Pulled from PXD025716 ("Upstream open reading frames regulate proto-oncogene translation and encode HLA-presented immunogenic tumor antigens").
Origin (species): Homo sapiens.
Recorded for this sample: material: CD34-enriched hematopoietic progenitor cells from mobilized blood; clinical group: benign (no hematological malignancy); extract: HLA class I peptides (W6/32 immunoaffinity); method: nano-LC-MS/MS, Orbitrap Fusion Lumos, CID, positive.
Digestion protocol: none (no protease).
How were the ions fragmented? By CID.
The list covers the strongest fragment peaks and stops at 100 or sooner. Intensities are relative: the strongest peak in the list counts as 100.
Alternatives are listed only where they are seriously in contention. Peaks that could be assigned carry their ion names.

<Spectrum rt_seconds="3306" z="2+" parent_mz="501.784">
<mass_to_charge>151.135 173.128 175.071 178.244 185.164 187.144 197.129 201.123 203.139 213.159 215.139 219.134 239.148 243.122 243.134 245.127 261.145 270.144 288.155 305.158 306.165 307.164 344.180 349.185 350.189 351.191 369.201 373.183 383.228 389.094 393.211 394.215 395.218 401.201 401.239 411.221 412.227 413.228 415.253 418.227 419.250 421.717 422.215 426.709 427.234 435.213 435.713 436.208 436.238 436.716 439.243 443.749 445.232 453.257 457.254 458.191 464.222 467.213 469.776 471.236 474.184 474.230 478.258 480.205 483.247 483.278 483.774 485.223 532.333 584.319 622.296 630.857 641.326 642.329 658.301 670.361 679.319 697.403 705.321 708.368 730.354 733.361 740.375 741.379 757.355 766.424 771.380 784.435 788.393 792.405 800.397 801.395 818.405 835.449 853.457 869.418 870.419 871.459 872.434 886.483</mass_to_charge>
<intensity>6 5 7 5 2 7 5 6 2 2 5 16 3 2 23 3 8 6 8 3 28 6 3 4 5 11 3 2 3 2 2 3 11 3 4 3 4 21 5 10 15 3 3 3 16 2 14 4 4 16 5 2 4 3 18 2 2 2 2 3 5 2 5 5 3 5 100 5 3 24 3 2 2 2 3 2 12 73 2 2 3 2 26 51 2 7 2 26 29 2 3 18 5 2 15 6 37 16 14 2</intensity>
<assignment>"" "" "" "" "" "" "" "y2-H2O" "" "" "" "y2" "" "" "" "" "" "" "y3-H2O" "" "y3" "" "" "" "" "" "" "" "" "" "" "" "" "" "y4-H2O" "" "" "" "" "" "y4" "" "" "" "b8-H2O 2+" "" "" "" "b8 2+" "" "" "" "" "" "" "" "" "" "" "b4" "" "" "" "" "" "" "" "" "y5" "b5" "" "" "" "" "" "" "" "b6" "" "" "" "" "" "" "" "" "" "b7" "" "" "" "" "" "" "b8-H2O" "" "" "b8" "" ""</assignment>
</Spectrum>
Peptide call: VHAYIISSL
Chance of being right: 0.99
Elemental formula: C47H75N11O13 | Calculated mass: 1001.5546 Da | Matched intensity: 29% | Observed mass: 1001.553 Da